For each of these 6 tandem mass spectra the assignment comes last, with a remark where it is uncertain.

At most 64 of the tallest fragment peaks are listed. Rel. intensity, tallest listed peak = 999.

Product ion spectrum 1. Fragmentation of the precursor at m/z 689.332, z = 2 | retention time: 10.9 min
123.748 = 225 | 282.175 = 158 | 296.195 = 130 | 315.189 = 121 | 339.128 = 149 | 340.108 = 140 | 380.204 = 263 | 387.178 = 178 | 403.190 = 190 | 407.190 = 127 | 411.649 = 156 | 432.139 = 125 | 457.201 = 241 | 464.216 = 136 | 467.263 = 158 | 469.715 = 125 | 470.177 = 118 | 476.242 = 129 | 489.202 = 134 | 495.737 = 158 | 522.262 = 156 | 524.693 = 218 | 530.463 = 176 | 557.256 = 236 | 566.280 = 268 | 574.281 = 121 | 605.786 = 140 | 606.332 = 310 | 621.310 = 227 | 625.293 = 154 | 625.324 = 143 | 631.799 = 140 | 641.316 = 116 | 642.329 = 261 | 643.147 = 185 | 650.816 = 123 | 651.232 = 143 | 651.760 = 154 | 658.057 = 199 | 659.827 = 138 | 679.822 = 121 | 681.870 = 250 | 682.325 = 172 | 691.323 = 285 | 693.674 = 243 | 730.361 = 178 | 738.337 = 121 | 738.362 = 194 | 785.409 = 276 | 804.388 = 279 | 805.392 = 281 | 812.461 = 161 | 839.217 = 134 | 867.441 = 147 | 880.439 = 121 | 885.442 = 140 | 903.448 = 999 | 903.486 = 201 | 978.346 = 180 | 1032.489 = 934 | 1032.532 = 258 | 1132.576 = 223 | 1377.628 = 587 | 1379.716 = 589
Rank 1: QGPTSVAYVEVNN (0.35); other (0.65)
Peak identities:
574.281 → y5
641.316 → b7
804.388 → b8
903.448 → b9
1032.489 → b10
457.201 → y4-H2O
557.256 → y5-NH3
885.442 → b9-H2O
805.392 → b8 isotope

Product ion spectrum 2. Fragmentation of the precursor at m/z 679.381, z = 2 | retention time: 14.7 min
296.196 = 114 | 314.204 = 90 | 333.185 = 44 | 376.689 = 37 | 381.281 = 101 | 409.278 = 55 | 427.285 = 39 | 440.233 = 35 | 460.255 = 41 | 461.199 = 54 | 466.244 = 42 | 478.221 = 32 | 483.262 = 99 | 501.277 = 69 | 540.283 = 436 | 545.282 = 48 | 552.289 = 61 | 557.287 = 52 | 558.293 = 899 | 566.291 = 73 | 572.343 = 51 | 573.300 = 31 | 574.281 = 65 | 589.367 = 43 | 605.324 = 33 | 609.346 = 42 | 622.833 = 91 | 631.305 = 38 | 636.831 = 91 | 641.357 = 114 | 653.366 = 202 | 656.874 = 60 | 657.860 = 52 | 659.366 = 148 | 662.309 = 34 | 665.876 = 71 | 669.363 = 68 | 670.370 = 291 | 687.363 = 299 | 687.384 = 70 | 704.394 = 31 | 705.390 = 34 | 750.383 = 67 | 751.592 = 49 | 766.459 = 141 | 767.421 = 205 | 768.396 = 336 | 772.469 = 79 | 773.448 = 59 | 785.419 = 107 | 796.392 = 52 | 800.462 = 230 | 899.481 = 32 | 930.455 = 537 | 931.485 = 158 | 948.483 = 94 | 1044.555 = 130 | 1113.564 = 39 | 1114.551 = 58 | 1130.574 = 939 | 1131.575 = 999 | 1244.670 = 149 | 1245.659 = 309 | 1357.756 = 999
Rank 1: IISLYN[-17.0265]IGPAASR (0.40); other (0.60)
Peak identities:
333.185 → y3
501.277 → y5
558.293 → y6
768.396 → y8
466.244 → y9++
1044.555 → y10
1131.575 → y11
566.291 → y11++
1244.670 → y12
622.833 → y12++
314.204 → b3
427.285 → b4
687.363 → b6
800.462 → b7
483.262 → y5-H2O
540.283 → y6-H2O
653.366 → y7-H2O
750.383 → y8-H2O
1113.564 → y11-H2O
1114.551 → y11-NH3
557.287 → y11-H2O++
296.196 → b3-H2O
409.278 → b4-H2O
572.343 → b5-H2O
669.363 → b6-H2O
670.370 → precursor-H2O++
461.199 → internal SLYN[-17.0265]

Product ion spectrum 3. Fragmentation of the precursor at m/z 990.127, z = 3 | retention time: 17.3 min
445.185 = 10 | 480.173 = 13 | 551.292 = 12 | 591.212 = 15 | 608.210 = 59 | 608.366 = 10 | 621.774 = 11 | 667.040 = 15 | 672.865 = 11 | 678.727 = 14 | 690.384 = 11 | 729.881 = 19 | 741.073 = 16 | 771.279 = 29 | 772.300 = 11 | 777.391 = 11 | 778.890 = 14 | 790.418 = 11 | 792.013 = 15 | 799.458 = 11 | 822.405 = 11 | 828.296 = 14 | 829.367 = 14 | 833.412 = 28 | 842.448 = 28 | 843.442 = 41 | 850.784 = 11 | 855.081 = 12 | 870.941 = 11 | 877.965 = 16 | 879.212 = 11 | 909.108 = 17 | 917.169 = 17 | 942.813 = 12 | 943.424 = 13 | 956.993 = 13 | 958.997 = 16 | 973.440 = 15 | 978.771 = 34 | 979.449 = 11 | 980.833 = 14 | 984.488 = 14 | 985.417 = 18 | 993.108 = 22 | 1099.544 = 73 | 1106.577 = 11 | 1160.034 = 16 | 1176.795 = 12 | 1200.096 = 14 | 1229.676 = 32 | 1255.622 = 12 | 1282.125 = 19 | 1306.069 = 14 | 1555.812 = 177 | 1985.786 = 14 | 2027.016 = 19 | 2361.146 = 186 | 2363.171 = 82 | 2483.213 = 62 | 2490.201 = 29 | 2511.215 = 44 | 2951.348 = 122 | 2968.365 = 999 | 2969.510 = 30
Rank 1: DEYAEYGNNGTAQPNDSSFVHLVTALR (0.90)
Peak identities:
1229.676 → y11
672.865 → y12++
729.881 → y13++
1555.812 → y14
842.448 → y15++
877.965 → y16++
956.993 → y18++
2027.016 → y19
1099.544 → y21++
2361.146 → y22
2490.201 → y23
608.210 → b5
771.279 → b6
828.296 → b7
2968.365 → precursor

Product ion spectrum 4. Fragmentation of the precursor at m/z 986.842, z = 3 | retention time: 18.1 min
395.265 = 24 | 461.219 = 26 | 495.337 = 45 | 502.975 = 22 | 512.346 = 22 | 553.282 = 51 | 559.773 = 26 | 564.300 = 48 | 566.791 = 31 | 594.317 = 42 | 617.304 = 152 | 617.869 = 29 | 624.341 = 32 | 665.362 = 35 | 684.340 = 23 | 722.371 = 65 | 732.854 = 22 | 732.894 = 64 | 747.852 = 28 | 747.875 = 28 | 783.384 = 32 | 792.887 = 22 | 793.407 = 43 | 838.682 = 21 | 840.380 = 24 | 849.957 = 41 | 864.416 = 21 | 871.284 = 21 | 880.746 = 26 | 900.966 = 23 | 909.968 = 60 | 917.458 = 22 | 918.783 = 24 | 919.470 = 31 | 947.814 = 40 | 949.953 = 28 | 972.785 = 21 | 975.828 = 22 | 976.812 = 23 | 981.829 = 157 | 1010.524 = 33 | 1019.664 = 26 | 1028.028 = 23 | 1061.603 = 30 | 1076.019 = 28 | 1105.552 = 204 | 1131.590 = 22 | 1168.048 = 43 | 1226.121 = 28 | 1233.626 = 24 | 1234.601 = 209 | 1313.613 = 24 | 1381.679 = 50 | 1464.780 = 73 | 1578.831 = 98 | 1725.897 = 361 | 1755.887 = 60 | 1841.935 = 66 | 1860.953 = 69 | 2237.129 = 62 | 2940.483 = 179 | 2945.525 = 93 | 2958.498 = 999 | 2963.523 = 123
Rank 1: VLLSVLGNHQGAGFANFPSQQAASAFAKQ (0.90)
Peak identities:
564.300 → y5
722.371 → y7
793.407 → y8
1233.626 → y12
617.304 → y12++
747.875 → y14++
783.384 → y15++
512.346 → b5
1061.603 → b10
1464.780 → b15
732.894 → b15++
1578.831 → b16
1725.897 → b17
2237.129 → b22
559.773 → y11-H2O++
395.265 → b4-H2O
1010.524 → b20-H2O++
2958.498 → precursor

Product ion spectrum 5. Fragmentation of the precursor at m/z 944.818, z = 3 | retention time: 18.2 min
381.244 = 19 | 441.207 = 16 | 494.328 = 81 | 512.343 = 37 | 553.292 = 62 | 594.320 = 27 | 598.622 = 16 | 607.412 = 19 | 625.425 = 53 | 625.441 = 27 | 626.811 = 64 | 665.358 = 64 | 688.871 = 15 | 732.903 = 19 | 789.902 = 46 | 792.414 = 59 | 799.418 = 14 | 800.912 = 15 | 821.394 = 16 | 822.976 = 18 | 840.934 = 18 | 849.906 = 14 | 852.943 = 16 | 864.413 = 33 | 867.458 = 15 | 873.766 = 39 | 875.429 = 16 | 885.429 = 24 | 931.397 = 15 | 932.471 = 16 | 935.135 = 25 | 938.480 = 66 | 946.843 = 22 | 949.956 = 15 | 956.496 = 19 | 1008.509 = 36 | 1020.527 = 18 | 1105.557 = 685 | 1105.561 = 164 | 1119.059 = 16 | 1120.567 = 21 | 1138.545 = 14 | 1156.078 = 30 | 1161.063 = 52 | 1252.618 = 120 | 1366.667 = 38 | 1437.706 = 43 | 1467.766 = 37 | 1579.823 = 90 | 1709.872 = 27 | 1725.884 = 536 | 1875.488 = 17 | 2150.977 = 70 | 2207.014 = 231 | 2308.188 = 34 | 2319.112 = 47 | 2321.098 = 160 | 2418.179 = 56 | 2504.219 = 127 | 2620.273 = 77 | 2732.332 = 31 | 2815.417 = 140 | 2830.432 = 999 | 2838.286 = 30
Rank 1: VLLSVLGN[+0.9840]HQGAGFANFPSQQAASAFAK picked at isotope +1 (0.55); VLLSVLGNHQ[+0.9840]GAGFANFPSQQAASAFAK picked at isotope +1 (0.30); other (0.15)
Peak identities for the first candidate:
594.320 → y6
665.358 → y7
1008.509 → y10
1105.561 → y11
553.292 → y11++
1252.618 → y12
626.811 → y12++
1366.667 → y13
1437.706 → y14
821.394 → y16++
885.429 → y18++
2207.014 → y22
873.766 → y26+++
2732.332 → y27
512.343 → b5
625.425 → b6
1579.823 → b16
494.328 → b5-H2O
607.412 → b6-H2O
688.871 → b14-H2O++
1709.872 → b17-NH3
938.480 → precursor-H2O+++
441.207 → internal PSQQ

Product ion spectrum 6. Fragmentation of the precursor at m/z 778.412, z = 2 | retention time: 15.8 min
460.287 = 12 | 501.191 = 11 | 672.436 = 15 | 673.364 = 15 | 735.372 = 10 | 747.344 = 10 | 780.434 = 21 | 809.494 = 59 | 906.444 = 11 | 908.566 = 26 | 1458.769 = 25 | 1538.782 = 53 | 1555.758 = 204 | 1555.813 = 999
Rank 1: PNDSSFVHLVTALR (0.90)
Peak identities:
460.287 → y4
672.436 → y6
809.494 → y7
908.566 → y8
1458.769 → y13
501.191 → b5
747.344 → b7
1555.813 → precursor

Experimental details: For digestion, trypsin was used. Data were collected with CID fragmentation on timsTOF Pro.